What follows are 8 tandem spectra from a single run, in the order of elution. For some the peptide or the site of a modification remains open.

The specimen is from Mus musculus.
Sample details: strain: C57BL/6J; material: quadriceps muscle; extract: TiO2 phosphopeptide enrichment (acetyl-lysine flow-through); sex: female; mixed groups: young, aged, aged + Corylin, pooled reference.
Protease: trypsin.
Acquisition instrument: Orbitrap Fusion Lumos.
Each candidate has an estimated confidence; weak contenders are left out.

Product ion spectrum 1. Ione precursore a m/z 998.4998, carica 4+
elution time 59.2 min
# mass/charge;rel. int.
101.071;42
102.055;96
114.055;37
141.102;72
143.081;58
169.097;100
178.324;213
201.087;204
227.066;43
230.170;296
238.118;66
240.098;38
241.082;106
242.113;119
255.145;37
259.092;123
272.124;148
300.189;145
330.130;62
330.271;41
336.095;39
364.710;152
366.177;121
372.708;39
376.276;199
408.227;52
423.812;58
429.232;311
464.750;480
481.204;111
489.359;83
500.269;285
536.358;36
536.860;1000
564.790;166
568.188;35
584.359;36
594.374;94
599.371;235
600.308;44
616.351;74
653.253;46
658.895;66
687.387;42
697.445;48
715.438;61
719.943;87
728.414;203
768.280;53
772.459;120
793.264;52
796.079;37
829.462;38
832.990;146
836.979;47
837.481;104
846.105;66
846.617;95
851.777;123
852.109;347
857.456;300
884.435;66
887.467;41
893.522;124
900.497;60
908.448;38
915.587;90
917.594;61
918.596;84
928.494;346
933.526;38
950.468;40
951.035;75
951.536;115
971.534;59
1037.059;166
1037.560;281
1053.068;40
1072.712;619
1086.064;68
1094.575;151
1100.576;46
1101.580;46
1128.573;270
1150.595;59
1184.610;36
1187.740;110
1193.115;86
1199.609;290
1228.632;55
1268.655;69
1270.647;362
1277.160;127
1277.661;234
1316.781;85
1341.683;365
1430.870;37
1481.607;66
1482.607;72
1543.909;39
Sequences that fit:
1. [Acetyl]-AQK[TMT6plex]EEAAEAAAPAS[Phospho]QNGDDLENLEDPEK[TMT6plex]LK[TMT6plex] - secure, 99%
Backbone bonds with an ion: 23 of 29
Protein: C->U-editing enzyme APOBEC-2 (Apobec2, Q9WV35)
Observed mass: 3989.970 Da
Residues the ladder does not order: P12-N16, G17-D18, P26-E27
Fragment ions: imm(Q) = 101.071, imm(E) = 102.055, b1 = 114.055, internal AP-CO = 141.102, internal AA = 143.081, internal AP = 169.097, internal EA = 201.087, whole tag = 230.170, internal EE-H2O = 241.082, b2 = 242.113, internal EE = 259.092, internal EAA = 272.124, b3(2+) = 300.189, internal EEA = 330.130, internal PAS[Phospho] = 336.095, b4(2+) = 364.710, y1 = 376.276, y3(2+) = 423.812, b5(2+) = 429.232, b6(2+) = 464.750, y2 = 489.359, b7(2+) = 500.269, y5(2+) = 536.860, b8(2+) = 564.790, internal PEK[TMT6plex] = 584.359, y6(2+) = 594.374, b3 = 599.371, b9(2+) = 600.308, internal K[TMT6plex]EE = 616.351, y7(2+) = 658.895, internal K[TMT6plex]EEA = 687.387, internal PEK[TMT6plex]L = 697.445, y8(2+) = 715.438, b4 = 728.414, y9(2+) = 772.459, a5 = 829.462, y10(2+) = 836.979, y3 = 846.617, b5 = 857.456, y11(2+) = 893.522, a6 = 900.497, b6 = 928.494, y12(2+) = 951.035, y12(2+) isotope = 951.536, y14(2+) = 1037.059, y14(2+) isotope = 1037.560, y5 = 1072.712, a8 = 1100.576, a8 isotope = 1101.580, b8 = 1128.573, y6 = 1187.740, b9 = 1199.609, b10 = 1270.647, y7 = 1316.781, b11 = 1341.683, y9 = 1543.909

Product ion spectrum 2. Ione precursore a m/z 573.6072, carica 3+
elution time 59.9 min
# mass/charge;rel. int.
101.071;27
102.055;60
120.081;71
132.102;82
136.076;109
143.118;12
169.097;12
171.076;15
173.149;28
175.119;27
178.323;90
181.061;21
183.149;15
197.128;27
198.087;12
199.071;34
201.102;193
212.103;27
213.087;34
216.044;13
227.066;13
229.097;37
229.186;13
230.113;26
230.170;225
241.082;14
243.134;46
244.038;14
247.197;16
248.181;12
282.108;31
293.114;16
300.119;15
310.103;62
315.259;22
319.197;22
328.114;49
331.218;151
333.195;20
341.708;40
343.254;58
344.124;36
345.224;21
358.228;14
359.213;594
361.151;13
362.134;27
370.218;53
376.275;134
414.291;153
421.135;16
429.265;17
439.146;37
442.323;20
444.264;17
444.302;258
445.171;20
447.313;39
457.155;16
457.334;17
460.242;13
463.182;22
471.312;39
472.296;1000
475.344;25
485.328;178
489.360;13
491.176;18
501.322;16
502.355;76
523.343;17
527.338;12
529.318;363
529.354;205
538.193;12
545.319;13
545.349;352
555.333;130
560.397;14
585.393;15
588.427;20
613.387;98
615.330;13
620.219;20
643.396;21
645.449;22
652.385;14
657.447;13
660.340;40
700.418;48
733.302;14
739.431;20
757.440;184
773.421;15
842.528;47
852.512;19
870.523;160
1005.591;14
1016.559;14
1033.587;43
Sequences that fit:
1. [TMT6plex]-LAAQSGLYES[Phospho]EEL - secure, 98%
Backbone bonds with an ion: 9 of 12
Protein: Myotilin (Myot, Q9JIF9)
Observed mass: 1717.800 Da
Residues the ladder does not order: E9-E12
Fragment ions: imm(Q) = 101.071, imm(E) = 102.055, y1 = 132.102, imm(Y) = 136.076, whole tag = 230.170, y2-H2O = 243.134, a1 = 315.259, b1 = 343.254, b2 = 414.291, a3 = 457.334, b3 = 485.328, a4 = 585.393, b4 = 613.387, b5 = 700.418, b6-H2O = 739.431, b6 = 757.440, a7 = 842.528, b7-H2O = 852.512, b7 = 870.523, a8 = 1005.591, b8-NH3 = 1016.559, b8 = 1033.587

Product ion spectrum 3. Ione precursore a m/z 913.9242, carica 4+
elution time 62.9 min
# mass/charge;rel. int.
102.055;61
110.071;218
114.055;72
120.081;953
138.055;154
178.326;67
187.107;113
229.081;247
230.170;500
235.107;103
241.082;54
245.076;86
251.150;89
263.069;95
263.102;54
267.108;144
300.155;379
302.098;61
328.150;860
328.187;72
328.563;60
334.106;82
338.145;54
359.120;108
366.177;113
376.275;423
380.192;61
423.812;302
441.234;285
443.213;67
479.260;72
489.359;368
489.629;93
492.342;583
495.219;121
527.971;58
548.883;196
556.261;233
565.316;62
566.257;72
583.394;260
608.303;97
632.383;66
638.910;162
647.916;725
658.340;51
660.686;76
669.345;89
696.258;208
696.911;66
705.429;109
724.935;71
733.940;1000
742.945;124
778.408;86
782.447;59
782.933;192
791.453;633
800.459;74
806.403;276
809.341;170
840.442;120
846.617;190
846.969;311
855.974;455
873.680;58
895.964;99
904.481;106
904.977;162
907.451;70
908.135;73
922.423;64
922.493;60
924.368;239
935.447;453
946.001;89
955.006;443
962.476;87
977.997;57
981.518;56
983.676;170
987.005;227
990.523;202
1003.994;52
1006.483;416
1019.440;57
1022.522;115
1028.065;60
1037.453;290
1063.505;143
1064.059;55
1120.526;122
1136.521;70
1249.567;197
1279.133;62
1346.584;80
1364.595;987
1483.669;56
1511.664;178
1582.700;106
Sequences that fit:
1. [Acetyl]-ADVLDLHEAGGEDFAM[Oxidation]DEDGDES[Phospho]IHK[TMT6plex]LK[TMT6plex] - secure, 99%
Backbone bonds with an ion: 24 of 27
Observed mass: 3651.668 Da
Residues the ladder does not order: D17-E18, G20-E22
Fragment ions: imm(E) = 102.055, imm(H) = 110.071, b1 = 114.055, imm(F) = 120.081, b2 = 229.081, whole tag = 230.170, internal DF-CO = 235.107, internal ED = 245.076, internal LH = 251.150, internal M[Oxidation]D = 263.069, internal DF = 263.102, internal HE = 267.108, a3 = 300.155, internal GED = 302.098, b3 = 328.150, internal DVL = 328.187, y4(3+) = 328.563, internal AM[Oxidation]D = 334.106, internal HEA = 338.145, internal GGED = 359.120, internal DLH = 366.177, y1 = 376.275, internal LHE = 380.192, y3(2+) = 423.812, b4 = 441.234, internal DVLD = 443.213, internal LDLH = 479.260, y2 = 489.359, y4(2+) = 492.342, internal DLHE = 495.219, y5(2+) = 548.883, b5 = 556.261, y6-H3PO4(2+) = 583.394, y6(2+) = 632.383, y7-H3PO4(2+) = 647.916, b6 = 669.345, y8-H3PO4(2+) = 705.429, y9-H3PO4(2+) = 733.940, a7 = 778.408, y9(2+) = 782.933, y10-H3PO4(2+) = 791.453, b7 = 806.403, y10(2+) = 840.442, y3 = 846.617, y11-H3PO4(2+) = 855.974, y11-H2O(2+) = 895.964, a8 = 907.451, b8 = 935.447, y12(2+) = 962.476, y4 = 983.676, y13-H3PO4(2+) = 987.005, b9 = 1006.483, y14-H3PO4(2+) = 1022.522, b10 = 1063.505, b11 = 1120.526, b12 = 1249.567, b13-H2O = 1346.584, b13 = 1364.595, y22-H2O(2+) = 1483.669, b14 = 1511.664, b15 = 1582.700

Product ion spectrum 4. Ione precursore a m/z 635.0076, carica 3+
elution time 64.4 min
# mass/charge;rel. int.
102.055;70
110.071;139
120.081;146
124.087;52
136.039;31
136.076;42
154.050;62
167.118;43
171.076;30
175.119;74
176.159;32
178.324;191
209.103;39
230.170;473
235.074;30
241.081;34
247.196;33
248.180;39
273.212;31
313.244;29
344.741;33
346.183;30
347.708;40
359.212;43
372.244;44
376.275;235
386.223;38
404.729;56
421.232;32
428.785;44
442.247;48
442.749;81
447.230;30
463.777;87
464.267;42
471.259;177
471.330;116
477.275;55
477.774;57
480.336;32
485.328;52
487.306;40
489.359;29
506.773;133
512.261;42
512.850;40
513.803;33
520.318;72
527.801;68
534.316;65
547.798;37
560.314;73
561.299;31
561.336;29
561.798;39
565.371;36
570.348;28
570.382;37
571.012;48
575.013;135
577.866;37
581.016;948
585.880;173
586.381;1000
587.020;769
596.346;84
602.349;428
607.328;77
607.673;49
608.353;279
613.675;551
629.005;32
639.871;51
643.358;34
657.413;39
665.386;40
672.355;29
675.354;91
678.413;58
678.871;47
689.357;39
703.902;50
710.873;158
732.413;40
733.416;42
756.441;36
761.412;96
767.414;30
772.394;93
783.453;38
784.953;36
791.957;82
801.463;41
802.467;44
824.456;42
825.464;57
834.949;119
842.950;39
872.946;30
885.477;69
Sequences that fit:
1. [TMT6plex]-S[Phospho]SK[TMT6plex]LIM[Oxidation]ELTGGGR - uncertain, 50%
2. [TMT6plex]-SS[Phospho]K[TMT6plex]LIM[Oxidation]ELTGGGR - uncertain, 40%
These differ only in where the modification sits.
Protein: Myozenin-1 (Myoz1, Q9JK37)
Observed mass: 1902.001 Da
Fragment ions (top candidate): imm(E) = 102.055, y1 = 175.119, whole tag = 230.170, y4 = 346.183, b3-H3PO4(2+) = 372.244, b2-H3PO4 = 386.223, b3(2+) = 421.232, b4-H3PO4(2+) = 428.785, y5 = 447.230, b4(2+) = 477.774, b5-H3PO4(2+) = 485.328, b5(2+) = 534.316, y6 = 560.314, parent-H3PO4(3+) = 602.349, parent-CH4SO(3+) = 613.675, parent-H2O(3+) = 629.005, b7(2+) = 672.355, y7 = 689.357, y8-CH4SO = 772.394, y9-CH4SO = 885.477

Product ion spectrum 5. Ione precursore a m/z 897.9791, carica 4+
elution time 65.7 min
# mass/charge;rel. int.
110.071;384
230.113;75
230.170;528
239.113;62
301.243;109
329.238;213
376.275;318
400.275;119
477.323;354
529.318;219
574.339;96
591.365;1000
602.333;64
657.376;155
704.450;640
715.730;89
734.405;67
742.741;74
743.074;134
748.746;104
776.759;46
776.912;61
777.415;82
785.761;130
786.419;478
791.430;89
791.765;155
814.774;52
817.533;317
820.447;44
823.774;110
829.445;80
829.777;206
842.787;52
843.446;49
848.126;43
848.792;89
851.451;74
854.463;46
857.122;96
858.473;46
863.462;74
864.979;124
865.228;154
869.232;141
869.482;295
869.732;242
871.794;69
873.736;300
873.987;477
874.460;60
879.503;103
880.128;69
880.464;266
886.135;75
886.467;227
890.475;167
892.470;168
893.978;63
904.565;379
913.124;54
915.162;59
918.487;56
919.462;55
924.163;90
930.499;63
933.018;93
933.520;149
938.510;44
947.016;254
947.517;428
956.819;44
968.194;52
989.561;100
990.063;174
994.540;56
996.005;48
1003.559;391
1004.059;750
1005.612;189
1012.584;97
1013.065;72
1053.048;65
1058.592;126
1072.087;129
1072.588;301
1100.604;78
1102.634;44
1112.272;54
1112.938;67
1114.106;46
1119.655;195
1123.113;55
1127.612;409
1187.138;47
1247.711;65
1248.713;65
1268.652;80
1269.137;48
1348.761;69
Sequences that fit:
1. [TMT6plex]-VAEQELLDAS[Phospho]ERVQLLHTQNTSLINTK[TMT6plex] - secure, 99%
Backbone bonds with an ion: 18 of 26
Protein: Myosin-4 (Myh4, Q5SX39)
Observed mass: 3587.887 Da
Residues the ladder does not order: A9-L15, L16-H17
Fragment ions: imm(H) = 110.071, internal TQ = 230.113, whole tag = 230.170, internal HT = 239.113, a1 = 301.243, b1 = 329.238, y1 = 376.275, b2 = 400.275, y2 = 477.323, b3 = 529.318, y3-NH3 = 574.339, y3 = 591.365, b4 = 657.376, y4 = 704.450, y11-H2O(2+) = 734.405, b12-H3PO4(2+) = 776.912, b12-H3PO4(2+) isotope = 777.415, b5 = 786.419, y5 = 817.533, b14-H3PO4(2+) = 890.475, y6 = 904.565, b15-H3PO4(2+) = 947.016, b15-H3PO4(2+) isotope = 947.517, b15(2+) = 996.005, b16-H3PO4(2+) = 1003.559, b16-H3PO4(2+) isotope = 1004.059, y7 = 1005.612, b7 = 1012.584, b17-H3PO4(2+) = 1072.087, b17-H3PO4(2+) isotope = 1072.588, y8-NH3 = 1102.634, y8 = 1119.655, b8 = 1127.612, y9 = 1247.711, y9 isotope = 1248.713, y10 = 1348.761

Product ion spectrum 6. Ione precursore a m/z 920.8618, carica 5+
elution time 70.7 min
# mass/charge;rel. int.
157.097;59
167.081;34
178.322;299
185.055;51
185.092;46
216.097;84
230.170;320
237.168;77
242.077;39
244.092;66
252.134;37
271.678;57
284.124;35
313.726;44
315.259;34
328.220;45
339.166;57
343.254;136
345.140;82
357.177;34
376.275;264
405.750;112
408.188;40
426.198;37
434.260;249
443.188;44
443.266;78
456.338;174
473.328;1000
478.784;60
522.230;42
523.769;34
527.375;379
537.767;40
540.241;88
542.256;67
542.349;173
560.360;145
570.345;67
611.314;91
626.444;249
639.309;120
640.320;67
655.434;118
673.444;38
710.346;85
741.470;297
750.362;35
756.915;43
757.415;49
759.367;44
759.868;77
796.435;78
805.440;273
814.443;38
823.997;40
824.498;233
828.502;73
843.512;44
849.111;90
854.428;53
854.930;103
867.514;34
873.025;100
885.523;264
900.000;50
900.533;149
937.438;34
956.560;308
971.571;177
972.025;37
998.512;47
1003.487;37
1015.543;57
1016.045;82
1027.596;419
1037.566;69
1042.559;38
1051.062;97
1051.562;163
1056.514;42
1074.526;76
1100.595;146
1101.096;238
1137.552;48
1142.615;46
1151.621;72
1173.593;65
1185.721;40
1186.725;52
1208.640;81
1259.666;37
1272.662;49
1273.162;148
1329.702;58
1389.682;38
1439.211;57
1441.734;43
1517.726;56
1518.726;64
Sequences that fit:
1. [TMT6plex]-LLAVDSGAAPSDDK[TMT6plex]GSSAVTNELC[Methylthio]SPPGSSNVAGTSLS[Phospho]PK[TMT6plex] - probable, 95%
Backbone bonds with an ion: 21 of 39
Protein: Nascent polypeptide-associated complex subunit alpha, muscle-specific form (Naca, P70670)
Observed mass: 4599.273 Da
Residues the ladder does not order: P10-D13, G15-S16, T20-E22, L23-S25, P26-A33, G34-L37
Fragment ions: internal PS-CO = 157.097, internal PS-H2O = 167.081, internal PS = 185.092, internal TN = 216.097, whole tag = 230.170, y2(2+) = 237.168, internal NE = 244.092, internal PPG = 252.134, y3-H3PO4(2+) = 271.678, a1 = 315.259, y4-H3PO4(2+) = 328.220, internal SPPG = 339.166, b1 = 343.254, internal TNE = 345.140, internal NEL = 357.177, y1 = 376.275, internal PPGSS = 426.198, internal PGSSN = 443.188, b2 = 456.338, y2 = 473.328, b3 = 527.375, internal PPGSSN = 540.241, internal PGSSNV = 542.256, y3-H3PO4 = 542.349, b4 = 626.444, y3 = 640.320, y4-H3PO4 = 655.434, b5 = 741.470, y14-H3PO4(2+) = 756.915, y14-H3PO4(2+) isotope = 757.415, y15-H3PO4(2+) = 805.440, b6 = 828.502, y6-H3PO4 = 843.512, y15(2+) = 854.428, y15(2+) isotope = 854.930, b7-H2O = 867.514, b7 = 885.523, b14(2+) = 900.000, y7-H3PO4 = 900.533, b8 = 956.560, y8-H3PO4 = 971.571, b16(2+) = 972.025, y7 = 998.512, b17(2+) = 1015.543, b17(2+) isotope = 1016.045, b9 = 1027.596, b18(2+) = 1051.062, b18(2+) isotope = 1051.562, b19(2+) = 1100.595, b19(2+) isotope = 1101.096, b20-NH3(2+) = 1142.615, b22(2+) = 1272.662, b13 = 1441.734

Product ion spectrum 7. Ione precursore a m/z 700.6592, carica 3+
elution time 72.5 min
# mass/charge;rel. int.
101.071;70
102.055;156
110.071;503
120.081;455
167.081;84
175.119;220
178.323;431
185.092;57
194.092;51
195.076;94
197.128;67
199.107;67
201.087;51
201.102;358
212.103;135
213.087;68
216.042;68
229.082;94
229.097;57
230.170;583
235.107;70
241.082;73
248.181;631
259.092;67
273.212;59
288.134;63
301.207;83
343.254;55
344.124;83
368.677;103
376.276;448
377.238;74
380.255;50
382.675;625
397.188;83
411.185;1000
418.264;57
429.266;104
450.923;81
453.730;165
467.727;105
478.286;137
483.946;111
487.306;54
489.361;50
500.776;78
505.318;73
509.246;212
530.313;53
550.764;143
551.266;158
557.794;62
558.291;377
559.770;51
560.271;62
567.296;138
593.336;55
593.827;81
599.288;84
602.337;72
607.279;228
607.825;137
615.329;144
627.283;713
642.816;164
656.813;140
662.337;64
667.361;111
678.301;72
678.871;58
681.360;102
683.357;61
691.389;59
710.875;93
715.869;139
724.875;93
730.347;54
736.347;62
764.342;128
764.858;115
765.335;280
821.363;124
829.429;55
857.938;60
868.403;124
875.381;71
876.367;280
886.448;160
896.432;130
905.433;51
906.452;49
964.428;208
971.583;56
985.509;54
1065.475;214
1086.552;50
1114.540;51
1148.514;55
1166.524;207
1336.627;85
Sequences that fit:
1. [TMT6plex]-FTC[Methylthio]HGLTTAQSY[Phospho]IFR - secure, 99%
Backbone bonds with an ion: 11 of 14
Protein: Myomesin-1 (Myom1, Q62234)
Observed mass: 2098.956 Da
Residues the ladder does not order: A9-Q10, Y12-F14
Fragment ions: imm(Q) = 101.071, imm(H) = 110.071, imm(F) = 120.081, y1 = 175.119, imm(Y(ph)) = 216.042, whole tag = 230.170, b1 = 377.238, b4(2+) = 382.675, b5(2+) = 411.185, b6(2+) = 467.727, b2 = 478.286, b7-H2O(2+) = 509.246, b8-H2O(2+) = 559.770, b8-H2O(2+) isotope = 560.271, a3 = 599.288, b3 = 627.283, y4 = 678.301, a4 = 736.347, b4 = 764.342, y5 = 765.335, b5 = 821.363, y6-H2O = 875.381, y6-NH3 = 876.367, y7 = 964.428, y8 = 1065.475, y9-H2O = 1148.514, y9 = 1166.524, y11 = 1336.627

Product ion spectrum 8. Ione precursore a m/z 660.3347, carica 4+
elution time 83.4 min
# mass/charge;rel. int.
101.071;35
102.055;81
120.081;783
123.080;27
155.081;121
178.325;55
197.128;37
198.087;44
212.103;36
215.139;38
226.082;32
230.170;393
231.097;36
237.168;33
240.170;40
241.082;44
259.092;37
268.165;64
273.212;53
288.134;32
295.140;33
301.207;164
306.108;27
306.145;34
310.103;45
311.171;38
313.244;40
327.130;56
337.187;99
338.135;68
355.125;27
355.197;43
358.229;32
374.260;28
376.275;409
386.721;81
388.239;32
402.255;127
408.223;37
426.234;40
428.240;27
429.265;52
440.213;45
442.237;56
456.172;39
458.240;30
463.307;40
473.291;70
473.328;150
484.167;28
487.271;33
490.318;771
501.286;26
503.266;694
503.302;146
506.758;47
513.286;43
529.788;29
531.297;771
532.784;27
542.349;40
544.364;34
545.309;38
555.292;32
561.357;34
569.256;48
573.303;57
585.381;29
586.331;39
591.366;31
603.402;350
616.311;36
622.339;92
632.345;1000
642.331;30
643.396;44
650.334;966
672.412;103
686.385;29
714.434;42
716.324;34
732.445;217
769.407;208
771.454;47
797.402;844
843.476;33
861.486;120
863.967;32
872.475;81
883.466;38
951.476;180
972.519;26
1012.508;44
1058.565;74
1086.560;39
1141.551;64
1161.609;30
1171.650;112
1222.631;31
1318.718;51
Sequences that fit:
1. [TMT6plex]-SADFFPGLSAFLS[Phospho]QEEINK[TMT6plex] - secure, 98%
Backbone bonds with an ion: 11 of 18
Protein: Palladin (Palld, Q9ET54)
Observed mass: 2637.310 Da
Residues the ladder does not order: S1-A2, P6-G7, L8-A10, F11-Q14
Fragment ions: imm(Q) = 101.071, imm(E) = 102.055, imm(F) = 120.081, internal PG = 155.081, whole tag = 230.170, internal EE-CO = 231.097, internal EE-H2O = 241.082, internal EE = 259.092, internal PGL = 268.165, internal SAF-H2O = 288.134, internal SAF = 306.145, internal PGLS = 355.197, y1 = 376.275, b2 = 388.239, internal PGLSA = 426.234, y2-NH3 = 473.291, y2 = 490.318, b3 = 503.266, y7-H3PO4(2+) = 529.788, internal PGLSAF = 573.303, y8-H3PO4(2+) = 586.331, y3 = 603.402, a4 = 622.339, b4 = 650.334, y4-H2O = 714.434, y4 = 732.445, a5 = 769.407, b5 = 797.402, y5-H2O = 843.476, y5 = 861.486, y14-H3PO4(2+) = 872.475, b7 = 951.476, y6-NH3 = 972.519, y7-H3PO4 = 1058.565, y8-H3PO4 = 1171.650, b10 = 1222.631, y9-H3PO4 = 1318.718